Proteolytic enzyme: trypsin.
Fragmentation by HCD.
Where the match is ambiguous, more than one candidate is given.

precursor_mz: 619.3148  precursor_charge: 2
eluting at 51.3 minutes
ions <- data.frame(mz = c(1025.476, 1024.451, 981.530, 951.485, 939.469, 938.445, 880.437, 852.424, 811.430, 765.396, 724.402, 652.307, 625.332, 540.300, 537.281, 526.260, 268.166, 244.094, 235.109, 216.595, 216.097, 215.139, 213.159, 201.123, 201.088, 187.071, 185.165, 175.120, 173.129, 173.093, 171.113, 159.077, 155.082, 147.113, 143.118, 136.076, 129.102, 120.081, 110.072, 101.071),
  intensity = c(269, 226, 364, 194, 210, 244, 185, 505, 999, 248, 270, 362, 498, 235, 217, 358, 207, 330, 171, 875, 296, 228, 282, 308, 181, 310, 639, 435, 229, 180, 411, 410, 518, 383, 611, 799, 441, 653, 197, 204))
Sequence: GLSQSIDFTGGR (prob. 0.99)
Modified residues: none
Formula: C52H84N16O19
Calculated mass: 1236.6099 Da
Share of listed intensity explained: 27%
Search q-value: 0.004
Neutral mass: 1236.615 Da
Fragment matches: {"Q immonium": 101.071, "F immonium": 120.081, "a2": 143.118, "b2": 171.113, "y1": 175.120, "internal TGG": 216.097, "y5": 537.281, "y6": 652.307, "y7": 765.396, "y8": 852.424}
Further peaks fit a co-eluting peptide: TGPGLSVVSYTR, 2+, precursor 618.83. Ions: b2 159.077, y4 526.260, y5 625.332, y6 724.402, y7 811.430